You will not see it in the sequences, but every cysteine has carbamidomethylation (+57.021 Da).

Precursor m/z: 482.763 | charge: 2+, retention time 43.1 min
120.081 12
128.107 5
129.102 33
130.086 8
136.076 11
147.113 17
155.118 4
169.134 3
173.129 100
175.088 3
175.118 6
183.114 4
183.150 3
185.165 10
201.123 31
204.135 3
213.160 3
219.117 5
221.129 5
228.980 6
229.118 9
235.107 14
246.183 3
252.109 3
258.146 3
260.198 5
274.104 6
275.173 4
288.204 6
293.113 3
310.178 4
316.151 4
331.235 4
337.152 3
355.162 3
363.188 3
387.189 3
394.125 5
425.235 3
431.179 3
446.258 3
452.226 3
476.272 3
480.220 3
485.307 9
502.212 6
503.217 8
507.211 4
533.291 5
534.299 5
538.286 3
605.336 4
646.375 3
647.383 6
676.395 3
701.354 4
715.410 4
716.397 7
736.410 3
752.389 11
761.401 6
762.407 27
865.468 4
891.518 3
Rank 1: DLNHPLAGK
ID confidence: very strong, 98%
Formula: C42H69N13O13
Calculated mass: 963.5138 Da
Bonds covered: 5 of 8
Specificity: one end was not made by the enzyme
Residues the ladder does not order: D1-L2, N3-H4, P5-L6
Assigned peaks:
- 147.113: y1 +K
- 204.135: y2 +G
- 275.173: y3 +A
- 485.307: y5 +PL
- 736.410: y7 +NH
- 229.118: b2 +DL
- 480.220: b4 +NH
- 761.401: b7 +PLA
- 129.102: y1-H2O
- 130.086: y1-NH3
- 258.146: y3-NH3
- 605.336: y6-NH3
- 201.123: a2
- 452.226: a4

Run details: Experimental condition: organism: Metallosphaera javensis; material: whole cells; treatment: none (host monoculture). Protein digestion was performed with trypsin. Mass spectrometer Orbitrap Exploris 480, fragmentation HCD.